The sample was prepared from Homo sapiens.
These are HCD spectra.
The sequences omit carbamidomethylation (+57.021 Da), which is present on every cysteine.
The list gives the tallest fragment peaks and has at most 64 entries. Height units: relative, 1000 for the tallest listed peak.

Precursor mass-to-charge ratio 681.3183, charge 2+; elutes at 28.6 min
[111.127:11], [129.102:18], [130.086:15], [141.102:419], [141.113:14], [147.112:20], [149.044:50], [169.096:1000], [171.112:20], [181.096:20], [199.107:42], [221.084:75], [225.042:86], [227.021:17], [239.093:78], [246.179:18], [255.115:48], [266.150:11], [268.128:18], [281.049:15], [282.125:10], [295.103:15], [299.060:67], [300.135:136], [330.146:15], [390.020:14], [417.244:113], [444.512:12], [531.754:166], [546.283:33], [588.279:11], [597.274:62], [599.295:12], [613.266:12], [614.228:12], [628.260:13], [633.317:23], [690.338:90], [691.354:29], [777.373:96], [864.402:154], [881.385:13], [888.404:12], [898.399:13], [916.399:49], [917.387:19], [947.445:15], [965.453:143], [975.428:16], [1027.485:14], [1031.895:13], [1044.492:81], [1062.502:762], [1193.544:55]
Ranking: {"PAMPTSSGSEGNVK": "99%"}
Modifications: none | Chemical formula: C55H92N16O22S | Precursor mass error: -5.3 ppm | Matched intensity: 82% | Bond coverage: 11 of 13 | Source protein: Caspase-1 (CASP1, P29466) | Precursor neutral mass: 1360.622 Da | Stretches of unproven order: P1-A2, G11-N12
Labelled peaks: y1 +K 147.112; y2 +V 246.179; y4 +GN 417.244; y5 +E 546.283; y6 +S 633.317; y7 +G 690.338; y8 +S 777.373; y9 +S 864.402; y10 +T 965.453; y11 +P 1062.502; y11^2 531.754; y12 +M 1193.544; y12^2 597.274; b2 +PA 169.096; b3 +M 300.135; y1-18 129.102; y1-17 130.086; y10-18 947.445; y11-18 1044.492; b3-18 282.125; a2 141.102; PT-28 internal 171.112; PT-18 internal 181.096; PT internal 199.107; MPT internal 330.146